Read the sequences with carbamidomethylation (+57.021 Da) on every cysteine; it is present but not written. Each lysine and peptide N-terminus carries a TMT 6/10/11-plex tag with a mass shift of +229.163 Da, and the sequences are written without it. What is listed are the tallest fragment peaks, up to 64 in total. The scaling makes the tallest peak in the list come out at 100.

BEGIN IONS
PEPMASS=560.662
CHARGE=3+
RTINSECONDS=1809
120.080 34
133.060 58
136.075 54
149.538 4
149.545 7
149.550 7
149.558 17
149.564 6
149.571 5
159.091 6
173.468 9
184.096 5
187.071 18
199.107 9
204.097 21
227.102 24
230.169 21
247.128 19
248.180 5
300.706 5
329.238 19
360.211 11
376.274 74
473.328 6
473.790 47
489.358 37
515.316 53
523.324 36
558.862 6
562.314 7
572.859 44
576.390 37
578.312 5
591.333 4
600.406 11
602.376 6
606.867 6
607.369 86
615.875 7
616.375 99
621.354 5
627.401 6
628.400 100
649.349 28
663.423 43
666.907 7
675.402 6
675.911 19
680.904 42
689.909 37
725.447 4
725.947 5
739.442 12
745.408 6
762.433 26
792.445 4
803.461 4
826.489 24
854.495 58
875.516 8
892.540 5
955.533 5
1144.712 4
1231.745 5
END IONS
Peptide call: VWIPEYSSLK (very strong)
PTMs: only the fixed ones | Molecular formula: C75[13C]8H128N14[15N]2O20 | Explained intensity: 39% | Bonds covered: 9 of 9 | From protein: NADH-ubiquinone oxidoreductase chain 2 (CTHT_m000270, G1DJ98) | Location: 89-98 | Species: Chaetomium thermophilum | Residues the ladder does not order: none
Peak annotations: 376.274 is y1; 489.358 is y2; 576.390 is y3; 663.423 is y4; 826.489 is y5; 955.533 is y6; 329.238 is b1; 515.316 is b2; 628.400 is b3; 725.447 is b4; 854.495 is b5; 600.406 is a3; 136.075 is immonium Y; 159.091 is immonium W; 230.169 is cleaved tag

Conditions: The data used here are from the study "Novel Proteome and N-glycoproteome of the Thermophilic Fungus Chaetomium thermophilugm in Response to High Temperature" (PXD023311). The biological source of the sample is Thermochaetoides thermophila. Sample conditions: strain: CGMCC 3.17990; material: mycelium; medium: CCM medium; time: 3 days growth; temperature: 30, 50 and 55 °C mixed in one TMT set; fraction: 18. The protein sample was treated with trypsin for digestion. Run on Q Exactive Plus, fragmented with HCD.